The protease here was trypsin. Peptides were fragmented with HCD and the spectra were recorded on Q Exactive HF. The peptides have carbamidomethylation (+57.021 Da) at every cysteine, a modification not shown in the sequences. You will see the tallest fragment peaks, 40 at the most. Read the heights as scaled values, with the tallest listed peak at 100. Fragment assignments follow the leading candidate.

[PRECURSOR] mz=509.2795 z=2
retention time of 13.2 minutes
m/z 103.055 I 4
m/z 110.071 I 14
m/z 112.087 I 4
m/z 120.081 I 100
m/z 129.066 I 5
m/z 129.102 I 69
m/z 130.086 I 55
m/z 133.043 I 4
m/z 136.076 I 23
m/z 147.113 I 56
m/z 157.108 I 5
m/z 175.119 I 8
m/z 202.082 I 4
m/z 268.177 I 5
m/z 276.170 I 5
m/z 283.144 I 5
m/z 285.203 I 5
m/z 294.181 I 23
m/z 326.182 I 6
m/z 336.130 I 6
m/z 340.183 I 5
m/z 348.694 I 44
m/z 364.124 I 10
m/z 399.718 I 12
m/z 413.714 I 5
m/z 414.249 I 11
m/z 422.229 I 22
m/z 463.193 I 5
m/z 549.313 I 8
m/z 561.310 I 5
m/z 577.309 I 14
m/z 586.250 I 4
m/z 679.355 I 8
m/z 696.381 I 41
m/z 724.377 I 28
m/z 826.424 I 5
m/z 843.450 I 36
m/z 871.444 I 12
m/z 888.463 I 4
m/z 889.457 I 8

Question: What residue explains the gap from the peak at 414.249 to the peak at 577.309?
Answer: The spacing comes out at 163.060. That corresponds to tyrosine (Y), residue mass 163.063.

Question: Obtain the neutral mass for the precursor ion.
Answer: Multiplying (m/z − 1.00728) by 2 gives a neutral mass of 1016.544 Da.

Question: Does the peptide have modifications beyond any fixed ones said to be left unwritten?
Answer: None to report.

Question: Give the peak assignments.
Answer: {"immonium F": 120.08, "y1-H2O": 129.10, "y1": 147.11, "y1-NH3": 130.09, "a5": 696.38, "a6": 843.45, "b5": 724.38, "y2": 294.18, "immonium Y": 136.08, "b4": 577.31, "b6": 871.44, "b3": 414.25, "a4": 549.31, "b2-NH3": 268.18, "b2": 285.20, "y2-H2O": 276.17, "immonium R-NH3": 112.09}

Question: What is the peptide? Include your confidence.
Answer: RKEYFFK
Conf.: 0.98

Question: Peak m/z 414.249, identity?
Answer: Identity of m/z 414.249: b3 - the first 3 residues (RKE), charge 1+.

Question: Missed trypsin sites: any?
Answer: After R1 and K2; 2 in total.

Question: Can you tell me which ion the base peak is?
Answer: For m/z 120.081, the assignment is immonium F: the immonium ion of phenylalanine.